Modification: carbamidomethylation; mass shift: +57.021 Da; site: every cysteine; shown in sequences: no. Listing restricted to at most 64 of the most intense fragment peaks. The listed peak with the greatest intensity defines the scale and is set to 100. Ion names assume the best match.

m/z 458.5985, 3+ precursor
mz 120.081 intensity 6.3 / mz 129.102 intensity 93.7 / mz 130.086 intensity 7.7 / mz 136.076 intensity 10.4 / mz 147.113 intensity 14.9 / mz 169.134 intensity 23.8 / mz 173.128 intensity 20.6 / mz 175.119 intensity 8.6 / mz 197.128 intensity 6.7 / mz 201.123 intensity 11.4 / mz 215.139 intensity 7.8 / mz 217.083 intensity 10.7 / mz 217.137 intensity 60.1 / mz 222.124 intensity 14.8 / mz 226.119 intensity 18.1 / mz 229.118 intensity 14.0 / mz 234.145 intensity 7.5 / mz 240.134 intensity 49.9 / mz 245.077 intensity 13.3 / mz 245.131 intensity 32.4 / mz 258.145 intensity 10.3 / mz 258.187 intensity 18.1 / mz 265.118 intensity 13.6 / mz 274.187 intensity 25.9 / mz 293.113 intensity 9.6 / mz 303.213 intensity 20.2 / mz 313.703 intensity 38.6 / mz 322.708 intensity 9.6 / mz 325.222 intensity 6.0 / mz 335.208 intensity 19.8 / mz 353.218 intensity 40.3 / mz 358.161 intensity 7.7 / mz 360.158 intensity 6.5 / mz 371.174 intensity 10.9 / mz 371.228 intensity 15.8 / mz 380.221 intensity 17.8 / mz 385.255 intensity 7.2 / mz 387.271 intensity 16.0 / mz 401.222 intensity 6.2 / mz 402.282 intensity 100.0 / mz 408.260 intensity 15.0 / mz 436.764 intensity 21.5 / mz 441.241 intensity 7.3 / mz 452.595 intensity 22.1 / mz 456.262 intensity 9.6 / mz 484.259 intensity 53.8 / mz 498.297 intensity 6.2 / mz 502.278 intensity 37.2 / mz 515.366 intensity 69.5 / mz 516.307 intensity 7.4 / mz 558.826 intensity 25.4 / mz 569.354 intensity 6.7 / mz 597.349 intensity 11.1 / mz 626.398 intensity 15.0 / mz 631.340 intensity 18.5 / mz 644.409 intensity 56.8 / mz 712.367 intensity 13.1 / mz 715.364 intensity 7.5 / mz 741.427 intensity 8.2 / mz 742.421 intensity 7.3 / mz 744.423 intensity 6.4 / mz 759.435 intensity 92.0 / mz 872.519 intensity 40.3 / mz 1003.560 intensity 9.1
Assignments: 129.102 is y1-18 | 130.086 is y1-17 | 147.113 is y1 | 201.123 is int. ID-28 | 217.083 is int. DE-28 | 217.137 is int. LM-28 | 229.118 is int. ID | 240.134 is b2-18 | 245.077 is int. DE | 245.131 is int. LM | 258.145 is b2 | 258.187 is y4^2 | 303.213 is y2 | 313.703 is y5-18^2 | 322.708 is y5^2 | 353.218 is b3-18 | 358.161 is int. IDE | 360.158 is int. MID | 371.228 is b3 | 380.221 is y6^2 | 385.255 is y3-17 | 402.282 is y3 | 436.764 is y7^2 | 452.595 is p-18^3 | 484.259 is b4-18 | 515.366 is y4 | 558.826 is y9^2 | 626.398 is y5-18 | 644.409 is y5 | 712.367 is b6-18 | 741.427 is y6-18 | 759.435 is y6 | 872.519 is y7 | 1003.560 is y8
Potential peptides:
  EKLMIDEIVRK - 0.99
Modified residues: none
Chemical formula: C60H108N16O18S
Precursor error: -0.8 ppm
Intensity explained: 73%
Cleavages seen: 9 of 10
Observed mass: 1372.774 Da

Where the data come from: Conditions of this sample: run type: standard. Peptide fragmentation: HCD. These are synthetic peptides, not a digest.